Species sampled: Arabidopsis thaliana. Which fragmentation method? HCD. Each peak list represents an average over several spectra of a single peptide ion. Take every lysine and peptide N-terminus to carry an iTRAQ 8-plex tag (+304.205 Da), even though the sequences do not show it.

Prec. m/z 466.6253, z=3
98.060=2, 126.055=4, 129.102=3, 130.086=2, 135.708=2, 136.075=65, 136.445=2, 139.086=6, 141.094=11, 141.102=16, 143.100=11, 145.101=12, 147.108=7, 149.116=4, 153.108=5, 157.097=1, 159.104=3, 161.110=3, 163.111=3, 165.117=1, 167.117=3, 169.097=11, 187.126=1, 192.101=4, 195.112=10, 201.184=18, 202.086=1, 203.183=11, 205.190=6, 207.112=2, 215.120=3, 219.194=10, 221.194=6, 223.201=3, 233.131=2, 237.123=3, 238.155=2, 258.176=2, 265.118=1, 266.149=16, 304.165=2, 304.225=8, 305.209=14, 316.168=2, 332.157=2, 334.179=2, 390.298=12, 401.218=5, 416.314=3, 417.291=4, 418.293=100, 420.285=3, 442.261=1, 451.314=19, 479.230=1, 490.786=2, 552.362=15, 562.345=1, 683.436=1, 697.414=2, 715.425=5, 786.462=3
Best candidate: IPPAYTK
Confidence: 0.99
Modifications: only the fixed ones; Theoretical neutral mass: 1396.8540 Da; Intensity explained: 62%; Source protein: Ribulose bisphosphate carboxylase large chain (rbcL, O03042); Order taken from the database: none
Labelled peaks:
Y immonium 136.075
internal PA-CO 141.102
internal PP-CO 167.117
internal PA 169.097
internal PP 195.112
internal YT-CO 237.123
internal YT 265.118
internal PPA 266.149
intact tag 305.209
internal PAY 332.157
a1 390.298
b1 418.293
y5 2+ 442.261
y1 451.314
y6 2+ 490.786
y2 552.362
b4 683.436
y3-H2O 697.414
y3 715.425
y4 786.462